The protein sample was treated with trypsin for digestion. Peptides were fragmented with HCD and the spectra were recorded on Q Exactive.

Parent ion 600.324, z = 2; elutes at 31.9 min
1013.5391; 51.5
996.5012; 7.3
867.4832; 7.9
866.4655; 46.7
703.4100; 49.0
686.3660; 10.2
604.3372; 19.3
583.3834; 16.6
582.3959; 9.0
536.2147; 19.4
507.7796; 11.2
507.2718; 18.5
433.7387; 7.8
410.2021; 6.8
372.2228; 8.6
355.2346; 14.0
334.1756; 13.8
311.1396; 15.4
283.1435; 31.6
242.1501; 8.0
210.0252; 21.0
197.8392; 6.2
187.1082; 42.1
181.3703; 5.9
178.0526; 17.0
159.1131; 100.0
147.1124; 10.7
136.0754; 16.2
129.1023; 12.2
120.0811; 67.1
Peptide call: SVFYVNTNKK
How sure: 99%
Runners-up: nothing close
Molecular formula: C55H86N14O16; Theoretical neutral mass: 1198.6346 Da; Bond coverage: 5 of 9; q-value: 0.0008
Matched peaks:
120.0811 imm. F
129.1023 y1-H2O
136.0754 imm. Y
147.1124 y1
159.1131 a2
187.1082 b2
283.1435 internal FY-CO
311.1396 internal FY
334.1756 b3
372.2228 y3-NH3
433.7387 y7²⁺
507.2718 y8²⁺
604.3372 y5
703.4100 y6
866.4655 y7
996.5012 y8-NH3
1013.5391 y8